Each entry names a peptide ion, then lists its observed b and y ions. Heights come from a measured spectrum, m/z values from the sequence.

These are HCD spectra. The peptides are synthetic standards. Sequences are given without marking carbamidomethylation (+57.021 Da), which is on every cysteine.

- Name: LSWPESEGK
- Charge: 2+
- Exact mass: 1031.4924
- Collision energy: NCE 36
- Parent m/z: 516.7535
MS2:
147.11; 3 y1
201.12; 10 b2
204.13; 13 y2
323.66; 8 y6^2
333.18; 5 y3
416.70; 1 y7^2
420.21; 27 y4
549.25; 10 y5
646.30; 100 y6
832.38; 11 y7
919.42; 7 y8

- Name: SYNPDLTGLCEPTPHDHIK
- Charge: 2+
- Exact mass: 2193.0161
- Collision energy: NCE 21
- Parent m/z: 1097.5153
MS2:
577.23; 17 b5
746.39; 24 y6
791.36; 17 b7
809.41; 31 y14^2
915.45; 100 y16^2
944.49; 29 y8
972.47; 36 y17^2
1024.46; 39 b18^2
1073.54; 20 y9
1233.57; 20 y10
1250.54; 28 b11
1504.72; 19 y13
1797.77; 14 b16

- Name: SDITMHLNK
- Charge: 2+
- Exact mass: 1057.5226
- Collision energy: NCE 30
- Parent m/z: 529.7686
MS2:
147.11; 16 y1
203.07; 32 b2
261.16; 20 y2
316.15; 11 b3
321.67; 2 y5^2
372.20; 10 y6^2
374.24; 15 y3
417.20; 13 b4
428.74; 34 y7^2
486.25; 10 y8^2
511.30; 30 y4
548.24; 1 b5
642.34; 36 y5
685.30; 10 b6
743.39; 100 y6
798.38; 8 b7
856.47; 30 y7
912.42; 6 b8
971.50; 4 y8

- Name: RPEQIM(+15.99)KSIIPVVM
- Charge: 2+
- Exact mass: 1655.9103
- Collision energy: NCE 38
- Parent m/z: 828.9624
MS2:
150.06; 30 y1
249.13; 100 y2
383.20; 16 b3
445.25; 46 y4
493.76; 47 b8^2
511.26; 18 b4
550.30; 23 b9^2
624.35; 28 b5
771.38; 51 b6
899.48; 28 b7
986.51; 19 b8
1099.59; 33 b9
1212.68; 39 b10

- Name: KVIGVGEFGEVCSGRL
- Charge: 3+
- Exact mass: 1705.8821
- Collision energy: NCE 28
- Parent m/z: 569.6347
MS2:
132.10; 7 y1
228.17; 3 b2
296.65; 20 y5^2
341.25; 6 b3
345.22; 10 y3
346.18; 14 y6^2
432.26; 32 y4
497.34; 20 b5
508.77; 7 b10^2
512.75; 5 y9^2
554.37; 3 b6
558.31; 7 b11^2
592.29; 100 y5
683.41; 23 b7
691.36; 35 y6
740.37; 3 y14^2
788.40; 5 b15^2
820.40; 9 y7
830.48; 9 b8
877.42; 18 y8
887.50; 8 b9
1016.54; 33 b10
1024.49; 3 y9
1115.61; 7 b11

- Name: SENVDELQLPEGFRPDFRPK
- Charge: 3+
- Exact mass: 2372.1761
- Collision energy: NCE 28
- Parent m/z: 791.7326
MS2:
147.11; 8 y1
217.08; 75 b2
244.17; 11 y2
331.12; 87 b3
430.19; 34 b4
545.22; 9 b5
547.34; 68 y4
560.31; 10 y9^2
673.35; 86 y11^2
729.90; 60 y12^2
793.93; 63 y13^2
850.47; 54 y14^2
914.99; 35 y15^2
972.50; 100 y16^2
1022.04; 15 y17^2
1079.06; 16 y18^2

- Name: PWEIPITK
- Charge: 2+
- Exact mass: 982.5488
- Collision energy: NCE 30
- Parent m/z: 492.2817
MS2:
147.11; 67 y1
248.16; 33 y2
284.14; 64 b2
413.18; 45 b3
443.76; 12 y7^2
458.30; 78 y4
526.27; 30 b4
571.38; 27 y5
623.32; 22 b5
700.42; 100 y6
736.40; 15 b6
837.45; 14 b7
886.50; 90 y7

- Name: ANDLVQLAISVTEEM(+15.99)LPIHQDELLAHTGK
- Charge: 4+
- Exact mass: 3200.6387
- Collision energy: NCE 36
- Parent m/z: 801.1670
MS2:
147.11; 18 y1
186.09; 36 b2
204.13; 7 y2
301.11; 100 b3
305.18; 43 y3
414.20; 29 b4
442.24; 48 y4
513.27; 55 b5
513.28; 55 y5
624.82; 32 y11^2
626.36; 31 y6
641.33; 24 b6
729.89; 41 y13^2
739.45; 18 y7
754.41; 31 b7
786.43; 7 y14^2
825.45; 24 b8
859.95; 10 y15^2
868.49; 9 y8
924.47; 20 y16^2
983.52; 10 y9
988.99; 9 y17^2
1039.51; 38 y18^2
1111.57; 19 y10
1132.56; 17 y20^2
1248.63; 16 y11
1458.77; 56 y13

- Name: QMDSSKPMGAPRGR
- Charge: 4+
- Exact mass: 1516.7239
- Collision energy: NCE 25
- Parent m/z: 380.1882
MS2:
175.12; 2 y1
232.14; 1 y2
281.15; 21 y8^3
307.18; 8 y6^2
323.85; 3 y9^3
352.86; 4 y10^3
372.70; 14 y7^2
381.87; 20 y11^3
420.22; 52 y12^3
421.23; 100 y8^2
463.90; 6 y13^3
485.27; 6 y9^2
528.79; 5 y10^2
572.31; 4 y11^2
613.35; 1 y6
629.82; 2 y12^2
744.39; 1 y7
841.45; 1 y8